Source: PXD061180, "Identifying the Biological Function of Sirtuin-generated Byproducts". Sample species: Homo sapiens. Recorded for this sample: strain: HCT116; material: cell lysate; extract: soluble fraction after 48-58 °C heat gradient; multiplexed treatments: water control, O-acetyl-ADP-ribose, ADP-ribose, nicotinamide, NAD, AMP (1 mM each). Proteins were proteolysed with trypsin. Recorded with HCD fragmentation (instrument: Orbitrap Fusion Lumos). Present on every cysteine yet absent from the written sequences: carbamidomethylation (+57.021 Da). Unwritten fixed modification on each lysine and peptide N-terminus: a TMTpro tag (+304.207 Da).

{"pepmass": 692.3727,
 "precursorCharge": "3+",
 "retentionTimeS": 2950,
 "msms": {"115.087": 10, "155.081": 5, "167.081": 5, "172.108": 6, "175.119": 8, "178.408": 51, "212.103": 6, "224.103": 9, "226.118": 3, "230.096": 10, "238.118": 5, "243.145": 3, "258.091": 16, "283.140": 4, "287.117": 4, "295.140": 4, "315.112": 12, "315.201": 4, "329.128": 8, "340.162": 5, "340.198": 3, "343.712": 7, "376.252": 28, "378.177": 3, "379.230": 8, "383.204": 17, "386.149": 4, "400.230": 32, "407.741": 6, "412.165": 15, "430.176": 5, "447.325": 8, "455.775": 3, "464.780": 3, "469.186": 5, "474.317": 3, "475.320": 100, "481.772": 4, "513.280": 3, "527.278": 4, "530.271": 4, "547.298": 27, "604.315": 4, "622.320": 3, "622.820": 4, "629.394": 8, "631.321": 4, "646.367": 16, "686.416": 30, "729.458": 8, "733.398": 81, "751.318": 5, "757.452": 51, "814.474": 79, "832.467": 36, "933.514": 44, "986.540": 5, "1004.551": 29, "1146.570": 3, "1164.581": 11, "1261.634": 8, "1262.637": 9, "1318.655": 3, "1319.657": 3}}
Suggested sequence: AVPGGAGPCATVSVFPGAR (confidence 99%)
Modifications: only the fixed ones | Elemental formula: C85[13C]7H148N24[15N]2O26S | Theoretical neutral mass: 2074.0954 Da | Precursor mass error: +0.4 ppm | Matched intensity: 80% | Bond coverage: 15 of 18 | Protein: Histone-arginine methyltransferase CARM1 (CARM1, Q86X55) | Location: 18-36 | Species: Homo sapiens | Observed mass: 2074.096 Da | Cleavage: one end was not made by the enzyme | Residues the ladder does not order: P3-G4, P16-A18
Ions assigned: 175.119 y1 +R, 400.230 y4 +PGA, 547.298 y5 +F, 646.367 y6 +V, 733.398 y7 +S, 832.467 y8 +V, 933.514 y9 +T, 1004.551 y10 +A, 1164.581 y11 +C, 1261.634 y12 +P, 631.321 y12²⁺, 1318.655 y13 +G, 376.252 b1 +A, 475.320 b2 +V, 629.394 b4 +PG, 686.416 b5 +G, 757.452 b6 +A, 814.474 b7 +G, 383.204 y4-NH3, 530.271 y5-NH3, 986.540 y10-H2O, 1146.570 y11-H2O, 622.320 y12-H2O²⁺, 447.325 a2, 729.458 a6, 155.081 int PG, 212.103 int PGG, 226.118 int AGP, 230.096 int PC-CO, 258.091 int PC, 283.140 int PGGA, 315.112 int GPC, 329.128 int PCA, 340.162 int PGGAG, 386.149 int AGPC, 430.176 int PCAT, 622.820 y12-H2O²⁺+i, 1262.637 y12+i, 1319.657 y13+i